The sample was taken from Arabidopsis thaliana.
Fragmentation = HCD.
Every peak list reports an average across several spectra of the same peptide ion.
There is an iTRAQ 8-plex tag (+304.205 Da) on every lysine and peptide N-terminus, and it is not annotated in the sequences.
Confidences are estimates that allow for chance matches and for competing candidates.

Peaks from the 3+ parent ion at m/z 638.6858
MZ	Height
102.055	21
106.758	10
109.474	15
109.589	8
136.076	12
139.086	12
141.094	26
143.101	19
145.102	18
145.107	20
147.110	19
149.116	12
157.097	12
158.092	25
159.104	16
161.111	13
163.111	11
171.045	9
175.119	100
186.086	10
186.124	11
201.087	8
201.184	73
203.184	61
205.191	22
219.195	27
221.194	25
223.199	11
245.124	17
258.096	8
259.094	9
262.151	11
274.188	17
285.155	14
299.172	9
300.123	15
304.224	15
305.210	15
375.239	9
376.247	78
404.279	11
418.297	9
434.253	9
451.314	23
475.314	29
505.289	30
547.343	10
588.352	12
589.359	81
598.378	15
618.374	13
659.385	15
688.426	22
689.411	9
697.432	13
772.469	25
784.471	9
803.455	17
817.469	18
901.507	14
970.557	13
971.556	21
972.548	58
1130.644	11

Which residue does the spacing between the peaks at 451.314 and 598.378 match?
The step is 147.064; phenylalanine (F) has residue mass 147.068 and matches it.

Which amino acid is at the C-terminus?
The residue is lysine (K).

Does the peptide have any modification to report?
Negative.

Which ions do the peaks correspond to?
451.31 [y1] | 598.38 [y2] | 376.25 [b1] | 475.31 [b2] | 589.36 [b3] | 688.43 [b4] | 817.47 [b5] | 102.06 [Imm-E] | 305.21 [tag ion]

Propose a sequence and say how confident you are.
AVNVEEAPSDFK
Estimated probability: 99%

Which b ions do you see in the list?
b1, b2, b3, b4 and b5.